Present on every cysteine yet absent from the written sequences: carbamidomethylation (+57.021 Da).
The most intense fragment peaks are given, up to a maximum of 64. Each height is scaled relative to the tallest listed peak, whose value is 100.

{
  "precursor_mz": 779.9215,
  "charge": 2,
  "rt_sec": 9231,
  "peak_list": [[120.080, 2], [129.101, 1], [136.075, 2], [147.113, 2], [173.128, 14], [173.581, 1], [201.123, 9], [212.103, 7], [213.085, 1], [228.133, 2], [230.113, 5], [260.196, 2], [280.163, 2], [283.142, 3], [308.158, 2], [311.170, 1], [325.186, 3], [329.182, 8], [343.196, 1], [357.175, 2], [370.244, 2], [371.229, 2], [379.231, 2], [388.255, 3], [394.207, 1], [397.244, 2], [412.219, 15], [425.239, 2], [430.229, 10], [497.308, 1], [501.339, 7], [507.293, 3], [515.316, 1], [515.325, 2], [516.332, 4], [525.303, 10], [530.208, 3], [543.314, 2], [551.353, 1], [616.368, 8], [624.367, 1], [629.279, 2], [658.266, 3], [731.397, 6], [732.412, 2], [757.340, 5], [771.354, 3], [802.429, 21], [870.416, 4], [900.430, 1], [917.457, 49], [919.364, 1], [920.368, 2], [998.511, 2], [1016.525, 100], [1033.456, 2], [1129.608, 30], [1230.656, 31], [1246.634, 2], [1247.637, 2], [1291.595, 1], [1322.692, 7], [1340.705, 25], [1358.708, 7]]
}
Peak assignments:
* 147.113 = y(1) +K
* 260.196 = y(2) +I
* 388.255 = y(3) +Q
* 501.339 = y(4) +L
* 616.368 = y(5) +D
* 731.397 = y(6) +D
* 802.429 = y(7) +A
* 917.457 = y(8) +D
* 1016.525 = y(9) +V
* 1129.608 = y(10) +I
* 1230.656 = y(11) +T
* 1358.708 = y(12) +Q
* 201.123 = b(2) +TV
* 329.182 = b(3) +Q
* 430.229 = b(4) +T
* 543.314 = b(5) +I
* 129.101 = y(1)-H2O
* 370.244 = y(3)-H2O
* 371.229 = y(3)-NH3
* 900.430 = y(8)-NH3
* 998.511 = y(9)-H2O
* 1340.705 = y(12)-H2O
* 311.170 = b(3)-H2O
* 412.219 = b(4)-H2O
* 525.303 = b(5)-H2O
* 624.367 = b(6)-H2O
* 173.128 = a(2)
* 515.316 = a(5)
* 212.103 = int(QT-H2O)
* 228.133 = int(VQ)
* 230.113 = int(QT)
* 325.186 = int(QTI-H2O)
* 343.196 = int(QTI)
* 357.175 = int(DLQ)
Best match: TVQTIVDADDLQIK (confidence 99%)
Chemical formula: C67H115N17O25 | Error: +2.2 ppm | Backbone bonds with an ion: 12 of 13 | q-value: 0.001 | From protein: Triosephosphate isomerase (tpiA, A0A2I1I2R8) | Residues: 54-67 | Neutral mass: 1557.828 Da | Residues whose order the peaks leave open: T1-V2

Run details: Sample source (organism): Schaalia odontolytica. Conditions of this sample: material: cell wall; medium: brain heart infusion (BHI) broth; time: 24 h growth; extract: mutanolysin-released cell wall proteins. The sample was digested using trypsin. The data come from Orbitrap Fusion.